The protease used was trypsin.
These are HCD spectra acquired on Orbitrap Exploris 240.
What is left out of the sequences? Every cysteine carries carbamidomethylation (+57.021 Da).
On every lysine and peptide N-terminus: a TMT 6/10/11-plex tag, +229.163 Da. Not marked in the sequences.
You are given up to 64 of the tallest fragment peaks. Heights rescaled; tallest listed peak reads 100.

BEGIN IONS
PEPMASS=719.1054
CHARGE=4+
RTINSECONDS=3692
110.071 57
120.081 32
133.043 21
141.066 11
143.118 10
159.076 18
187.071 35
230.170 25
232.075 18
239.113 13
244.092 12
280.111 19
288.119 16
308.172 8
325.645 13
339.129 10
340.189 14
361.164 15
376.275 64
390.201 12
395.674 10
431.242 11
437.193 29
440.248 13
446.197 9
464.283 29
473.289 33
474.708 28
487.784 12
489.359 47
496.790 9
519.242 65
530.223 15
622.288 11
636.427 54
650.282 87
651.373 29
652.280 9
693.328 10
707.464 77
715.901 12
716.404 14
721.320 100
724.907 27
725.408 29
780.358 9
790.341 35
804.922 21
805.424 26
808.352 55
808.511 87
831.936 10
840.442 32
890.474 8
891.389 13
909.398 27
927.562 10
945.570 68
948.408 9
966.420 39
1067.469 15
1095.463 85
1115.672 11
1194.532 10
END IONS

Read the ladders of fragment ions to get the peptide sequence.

In neutral form, the 4+ precursor at m/z 719.1054 has a mass of 2872.392 Da.

y series, read from the C-terminus, starting from water plus a proton (19.018):
y1 376.275: +357.257 = K(+229.16)
y2 489.359: +113.084 = L/I
y3 636.427: +147.068 = F
y4 707.464: +71.037 = A
y5 808.511: +101.047 = T
y6 945.570: +137.059 = H
y8 1115.672: +170.102 = a gap that may be A + V, or G + L/I (this step gives no order)
Delta mass, final y ion to intact peptide (MH+): 1757.73 = a gap of unknown composition

b series from the N-terminal end, starting value H+ (1.007):
b1 390.201: +389.194 = C(+57.02) with the terminal +229.16
b2 519.242: +129.041 = E
b3 650.282: +131.040 = M
b4 721.320: +71.038 = A
b5 808.352: +87.032 = S
b6 909.398: +101.046 = T
b7 966.420: +57.022 = G
b8 1095.463: +129.043 = E
b9 1194.532: +99.069 = V

Given the precursor mass, the b ion at 1194.532 and the y ion at 1115.672 break bonds that are 564.20 apart: a gap of unknown composition

So far the sequence reads CEMASTGEV<564.20><170.102>HTAFLK, with masses in place of the unread parts. Each L may be isoleucine.

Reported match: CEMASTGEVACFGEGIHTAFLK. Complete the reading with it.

The gap of 564.20 is AC[+57.0215]FGE, calculated 564.200.
The gap of 170.102 is GI, calculated 170.106.
Whole peptide: calculated 2872.396 Da, measured 2872.392.

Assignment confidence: 0.99
Matched peaks:
110.07 immonium H
120.08 immonium F
133.04 immonium C(cam)
141.07 int AS-H2O
159.08 int AS
187.07 int GE
230.17 intact tag
232.08 int AC
239.11 int HT
244.09 int GEG
288.12 int TGE
308.17 int GIH
376.28 y_1
390.20 b_1
464.28 y_6-H2O^2
473.29 y_6^2
489.36 y_2
519.24 b_2
622.29 a_3
636.43 y_3
650.28 b_3
651.37 y_10^2
693.33 a_4
707.46 y_4
715.90 y_11-H2O^2
716.40 y_11-H2O^2 M+1
721.32 b_4
724.91 y_11^2
725.41 y_11^2 M+1
780.36 a_5
790.34 b_5-H2O
804.92 y_12^2
805.42 y_12^2 M+1
808.35 b_5
808.51 y_5
840.44 y_13^2
891.39 b_6-H2O
909.40 b_6
927.56 y_6-H2O
945.57 y_6
948.41 b_7-H2O
966.42 b_7
1067.47 a_8
1095.46 b_8
1115.67 y_8
1194.53 b_9